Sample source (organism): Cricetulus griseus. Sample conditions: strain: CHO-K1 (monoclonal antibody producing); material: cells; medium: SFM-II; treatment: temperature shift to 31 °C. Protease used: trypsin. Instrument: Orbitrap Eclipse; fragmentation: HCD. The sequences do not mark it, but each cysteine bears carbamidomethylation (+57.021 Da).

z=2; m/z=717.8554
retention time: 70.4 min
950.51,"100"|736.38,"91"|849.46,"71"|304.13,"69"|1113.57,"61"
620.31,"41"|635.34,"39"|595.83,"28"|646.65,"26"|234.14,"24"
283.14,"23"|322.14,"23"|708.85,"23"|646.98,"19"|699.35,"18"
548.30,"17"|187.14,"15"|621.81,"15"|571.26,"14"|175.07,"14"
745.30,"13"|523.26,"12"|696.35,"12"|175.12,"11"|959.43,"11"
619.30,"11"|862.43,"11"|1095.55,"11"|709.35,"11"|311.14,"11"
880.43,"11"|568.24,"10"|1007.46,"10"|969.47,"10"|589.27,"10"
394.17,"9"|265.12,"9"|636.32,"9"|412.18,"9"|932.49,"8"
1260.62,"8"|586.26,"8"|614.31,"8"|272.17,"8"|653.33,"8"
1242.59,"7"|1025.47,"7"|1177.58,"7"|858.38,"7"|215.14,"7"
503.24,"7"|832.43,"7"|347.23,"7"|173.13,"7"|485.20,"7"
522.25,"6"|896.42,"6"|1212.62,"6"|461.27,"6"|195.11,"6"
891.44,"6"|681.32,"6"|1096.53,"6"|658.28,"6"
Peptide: SSFYTLTSSNISK
Assignment confidence: confident, 99%
Not ruled out: nothing close
Modifications: none; Monoisotopic mass: 1433.7038 Da; Precursor error: -5.3 ppm; Explained intensity: 64%; Cleavages seen: 10 of 12; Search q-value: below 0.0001; Observed mass: 1433.696 Da; Order not fixed by the main ion series: S12-K13
Fragment matches: 175.07 is b2, 187.14 is internal-TL-28, 215.14 is internal-TL, 234.14 is y2, 265.12 is internal-YT, 283.14 is internal-FY-28, 304.13 is b3-18, 311.14 is internal-FY, 322.14 is b3, 347.23 is y3, 461.27 is y4, 485.20 is b4, 548.30 is y5, 568.24 is b5-18, 586.26 is b5, 635.34 is y6, 681.32 is b6-18, 699.35 is b6, 708.85 is parent-18^2+, 709.35 is parent-17^2+, 736.38 is y7, 832.43 is y8-17, 849.46 is y8, 932.49 is y9-18, 950.51 is y9, 1095.55 is y10-18, 1096.53 is y10-17, 1113.57 is y10, 1260.62 is y11